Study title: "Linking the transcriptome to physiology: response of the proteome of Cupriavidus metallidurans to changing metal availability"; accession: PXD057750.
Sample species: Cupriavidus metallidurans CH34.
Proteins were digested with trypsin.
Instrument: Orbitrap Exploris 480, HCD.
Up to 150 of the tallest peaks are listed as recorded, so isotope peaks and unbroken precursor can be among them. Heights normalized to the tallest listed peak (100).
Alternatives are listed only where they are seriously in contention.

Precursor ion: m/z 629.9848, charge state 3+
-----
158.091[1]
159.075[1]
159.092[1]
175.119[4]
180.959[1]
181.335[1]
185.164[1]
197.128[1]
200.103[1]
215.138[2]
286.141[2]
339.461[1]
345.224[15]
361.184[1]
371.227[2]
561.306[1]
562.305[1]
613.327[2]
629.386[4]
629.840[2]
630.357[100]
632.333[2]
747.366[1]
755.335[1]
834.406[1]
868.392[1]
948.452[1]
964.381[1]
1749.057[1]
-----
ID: EIAQVGAISANSDASIGER
Probability correct: 90%
Modified residues: none
Monoisotopic mass: 1886.9334 Da
Error: -0.4 ppm
Share of listed intensity explained: 8%
Backbone bonds with an ion: 7 of 18
Protein's organism: Cupriavidus metallidurans
Neutral mass: 1886.933 Da
Order not shown by the fragments: E1-A10, S15-I16, G17-E18
Peak labels: 158.091 (y1-NH3) | 175.119 (y1) | 215.138 (a2) | 361.184 (y3) | 561.306 (y5) | 632.333 (y6) | 747.366 (y7) | 834.406 (y8) | 948.452 (y9)